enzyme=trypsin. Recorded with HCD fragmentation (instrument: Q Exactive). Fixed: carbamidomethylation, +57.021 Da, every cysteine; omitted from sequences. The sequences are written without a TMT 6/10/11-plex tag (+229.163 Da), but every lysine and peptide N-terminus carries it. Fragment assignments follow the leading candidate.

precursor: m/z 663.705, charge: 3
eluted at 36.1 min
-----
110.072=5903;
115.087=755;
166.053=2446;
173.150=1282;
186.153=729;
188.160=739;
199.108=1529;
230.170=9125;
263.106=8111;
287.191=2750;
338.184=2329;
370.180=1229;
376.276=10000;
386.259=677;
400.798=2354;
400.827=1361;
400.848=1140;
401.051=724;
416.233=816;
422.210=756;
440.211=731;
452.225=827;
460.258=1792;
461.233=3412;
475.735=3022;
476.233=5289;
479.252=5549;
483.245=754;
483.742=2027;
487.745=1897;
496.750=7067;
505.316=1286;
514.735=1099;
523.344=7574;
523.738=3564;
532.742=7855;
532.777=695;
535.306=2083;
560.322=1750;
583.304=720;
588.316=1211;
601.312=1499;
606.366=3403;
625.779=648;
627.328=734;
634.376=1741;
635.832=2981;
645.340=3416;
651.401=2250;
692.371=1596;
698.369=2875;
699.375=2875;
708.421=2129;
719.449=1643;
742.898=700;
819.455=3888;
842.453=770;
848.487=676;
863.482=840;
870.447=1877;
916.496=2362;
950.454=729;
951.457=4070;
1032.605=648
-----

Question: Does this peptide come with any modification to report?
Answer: No, none to report.

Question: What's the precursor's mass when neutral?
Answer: The expression (m/z − 1.00728) × 3 evaluates to 1988.093 Da.

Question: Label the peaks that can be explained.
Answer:
y1	376.28
y2	505.32
y3	606.37
y4	719.45
y5	848.49
y7	1032.61
b6^2	479.25
b9^2	635.83
b10^2	692.37
b11^2	742.90
y5-NH3^2	416.23
b9-NH3^2	627.33
whole tag	230.17

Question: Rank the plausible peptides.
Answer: QAQREDALELTEK
Confidence: 0.99

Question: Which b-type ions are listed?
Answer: b6, b9, b10 and b11.

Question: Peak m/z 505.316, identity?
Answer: The signal at m/z 505.316 is annotated y2: the last 2 residues (EK), charge 1+.

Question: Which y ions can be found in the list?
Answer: y1, y2, y3, y4, y5 and y7.